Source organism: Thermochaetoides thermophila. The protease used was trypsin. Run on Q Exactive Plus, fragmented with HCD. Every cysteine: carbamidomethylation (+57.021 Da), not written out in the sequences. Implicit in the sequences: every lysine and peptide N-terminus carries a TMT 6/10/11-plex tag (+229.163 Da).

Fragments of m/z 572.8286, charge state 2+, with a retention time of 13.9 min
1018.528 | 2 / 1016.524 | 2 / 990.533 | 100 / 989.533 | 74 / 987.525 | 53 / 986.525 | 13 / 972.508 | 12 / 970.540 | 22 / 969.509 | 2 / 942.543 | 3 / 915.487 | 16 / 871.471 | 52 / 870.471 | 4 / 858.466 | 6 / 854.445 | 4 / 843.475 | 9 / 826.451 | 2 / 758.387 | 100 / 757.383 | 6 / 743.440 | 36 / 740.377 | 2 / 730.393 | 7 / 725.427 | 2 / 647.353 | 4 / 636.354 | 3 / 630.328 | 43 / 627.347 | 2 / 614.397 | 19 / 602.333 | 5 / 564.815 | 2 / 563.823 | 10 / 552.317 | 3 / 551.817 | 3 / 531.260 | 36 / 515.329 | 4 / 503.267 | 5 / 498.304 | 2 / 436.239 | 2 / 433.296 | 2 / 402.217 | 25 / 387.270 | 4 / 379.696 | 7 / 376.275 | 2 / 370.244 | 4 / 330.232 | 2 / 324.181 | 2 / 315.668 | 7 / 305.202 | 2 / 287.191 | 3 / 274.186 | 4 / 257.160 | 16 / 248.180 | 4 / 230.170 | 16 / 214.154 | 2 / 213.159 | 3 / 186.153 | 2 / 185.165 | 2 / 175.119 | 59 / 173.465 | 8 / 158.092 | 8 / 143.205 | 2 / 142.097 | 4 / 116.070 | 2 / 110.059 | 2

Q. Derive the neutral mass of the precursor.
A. 1143.643 Da, obtained as 2 × (m/z − 1.00728).

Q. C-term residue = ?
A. R, that is, arginine.

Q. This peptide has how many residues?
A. 8 amino acid residues.

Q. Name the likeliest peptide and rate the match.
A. GDEVQIVR 99%

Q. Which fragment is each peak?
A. 158.092 y1-NH3 | 175.119 y1 | 185.165 int IV-CO | 213.159 int IV | 230.170 tag ion | 257.160 y2-NH3 | 274.186 y2 | 287.191 b1 | 370.244 y3-NH3 | 387.270 y3 | 402.217 b2 | 498.304 y4-NH3 | 503.267 a3 | 515.329 y4 | 531.260 b3 | 563.823 precursor-H2O²⁺ | 602.333 a4 | 614.397 y5 | 630.328 b4 | 725.427 y6-H2O | 730.393 a5 | 740.377 b5-H2O | 743.440 y6 | 758.387 b5 | 843.475 a6 | 854.445 b6-NH3 | 858.466 y7 | 871.471 b6 | 942.543 a7 | 970.540 b7

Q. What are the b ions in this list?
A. b1, b2, b3, b4, b5, b6 and b7.